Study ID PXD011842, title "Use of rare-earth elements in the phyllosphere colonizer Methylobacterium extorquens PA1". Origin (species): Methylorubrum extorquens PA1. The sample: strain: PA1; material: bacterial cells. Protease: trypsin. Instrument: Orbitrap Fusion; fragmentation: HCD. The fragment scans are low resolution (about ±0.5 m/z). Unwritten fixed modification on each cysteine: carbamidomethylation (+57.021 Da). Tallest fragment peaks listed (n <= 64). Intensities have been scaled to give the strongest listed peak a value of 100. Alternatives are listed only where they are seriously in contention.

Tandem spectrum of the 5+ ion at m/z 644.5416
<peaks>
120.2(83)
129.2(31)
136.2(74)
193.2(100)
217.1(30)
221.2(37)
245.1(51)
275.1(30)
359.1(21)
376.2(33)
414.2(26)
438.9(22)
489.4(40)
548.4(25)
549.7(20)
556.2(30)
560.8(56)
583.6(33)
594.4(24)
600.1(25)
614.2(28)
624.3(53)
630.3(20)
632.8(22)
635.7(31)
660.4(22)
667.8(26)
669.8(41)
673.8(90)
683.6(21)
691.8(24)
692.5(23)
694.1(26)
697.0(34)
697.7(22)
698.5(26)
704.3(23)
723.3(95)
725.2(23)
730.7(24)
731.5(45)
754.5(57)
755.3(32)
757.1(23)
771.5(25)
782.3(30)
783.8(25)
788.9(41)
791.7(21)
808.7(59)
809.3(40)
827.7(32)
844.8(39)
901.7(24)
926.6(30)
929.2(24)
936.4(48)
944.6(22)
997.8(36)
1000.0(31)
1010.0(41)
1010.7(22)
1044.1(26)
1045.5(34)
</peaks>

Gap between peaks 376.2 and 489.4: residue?
The two peaks differ by 113.2; this matches leucine or isoleucine (L/I), residue mass 113.1.

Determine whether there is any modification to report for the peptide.
No, nothing to report.

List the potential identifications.
GYGGCNTFTATAFPLREQHLAVGPLALTKK (secure)

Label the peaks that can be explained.
120.2: F immonium; 129.2: y1-H2O; 136.2: Y immonium; 193.2: a2; 221.2: b2; 275.1: y2; 376.2: y3; 489.4: y4; 673.8: y6 or y18+++; 692.5: b7-H2O; 827.7: y8; 926.6: y9; 936.4: y17++; 997.8: y10; 1010.0: y18++; 1045.5: y19++

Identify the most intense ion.
m/z 193.2, ion a2, the first 2 residues (GY), charge 1+, minus CO.

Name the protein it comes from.
META domain-containing protein (KEC54_04890, A0AAX3WK04), residues 93 to 122; number of other genes with the same peptide: 1.